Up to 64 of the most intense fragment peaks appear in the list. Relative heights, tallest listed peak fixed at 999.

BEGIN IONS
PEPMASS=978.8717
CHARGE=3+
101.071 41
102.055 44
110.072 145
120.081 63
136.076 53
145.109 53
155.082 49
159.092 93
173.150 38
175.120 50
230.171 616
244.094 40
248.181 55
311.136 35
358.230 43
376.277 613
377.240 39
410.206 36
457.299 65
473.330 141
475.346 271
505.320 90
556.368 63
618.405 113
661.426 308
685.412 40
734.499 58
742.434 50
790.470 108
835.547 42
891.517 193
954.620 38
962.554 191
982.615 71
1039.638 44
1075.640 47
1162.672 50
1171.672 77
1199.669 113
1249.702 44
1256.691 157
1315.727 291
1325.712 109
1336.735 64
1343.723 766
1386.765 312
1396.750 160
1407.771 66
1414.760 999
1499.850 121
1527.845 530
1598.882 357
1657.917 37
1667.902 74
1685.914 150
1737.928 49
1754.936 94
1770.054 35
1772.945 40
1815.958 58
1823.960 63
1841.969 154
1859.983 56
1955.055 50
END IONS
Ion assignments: y1 +K(+229.16) (376.277), y2 +V (475.346), y3 +W (661.426), y4 +E (790.470), y5 +T (891.517), y6 +A (962.554), y7 +L (1075.640), y8 +S (1162.672), y9 +S (1249.702), y10 +S (1336.735), y11 +A (1407.771), b1 +(+229.16)-F (377.240), b2 +K(+229.16) (734.499), b3 +T (835.547), b4 +F (982.615), b5 +G (1039.638), b6 +C(+57.02) (1199.669), b7 +G (1256.691), b8 +S (1343.723), b9 +A (1414.760), b10 +I (1527.845), b11 +A (1598.882), b12 +S (1685.914), b13 +S (1772.945), b14 +S (1859.983), b8-H2O (1325.712), b9-H2O (1396.750), b12-H2O (1667.902), b13-H2O (1754.936), b14-H2O (1841.969), b15-H2O (1955.055), a4 (954.620), a6 (1171.672), a8 (1315.727), a9 (1386.765), a10 (1499.850), a12 (1657.917), imm(E) (102.055), imm(F) (120.081), imm(W) (159.092), intact tag (230.171)
Candidates:
- (+229.16)-FK(+229.16)TFGC(+57.02)GSAIASSSLATEWVK(+229.16) 0.99
Modifications: a TMT 6/10/11-plex tag on the N-terminus, a TMT 6/10/11-plex tag on K2, carbamidomethylation on C6 and a TMT 6/10/11-plex tag on K21; Molecular formula: C125[13C]12H215N28[15N]3O37S; Precursor error: +0.1 ppm; Share of listed intensity explained: 85%; Cleavages seen: 20 of 20; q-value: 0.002; Stretches of unproven order: none

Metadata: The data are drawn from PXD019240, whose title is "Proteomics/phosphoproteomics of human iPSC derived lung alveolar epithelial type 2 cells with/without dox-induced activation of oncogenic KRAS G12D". The analysed material came from Homo sapiens. Recorded for this sample: strain: iPSC line with NKX2-1 GFP and SFTPC tdTomato reporters; material: iPSC-derived alveolar epithelial type 2 cells; genotype: doxycycline-inducible KRAS G12D in AAVS1; extract: whole proteome; tmt mix: doxycycline vs vehicle. Proteolysis: trypsin. MS/MS acquired on Q Exactive HF-X. Processing: isotope clusters collapsed and converted to charge 1; other peaks left as measured.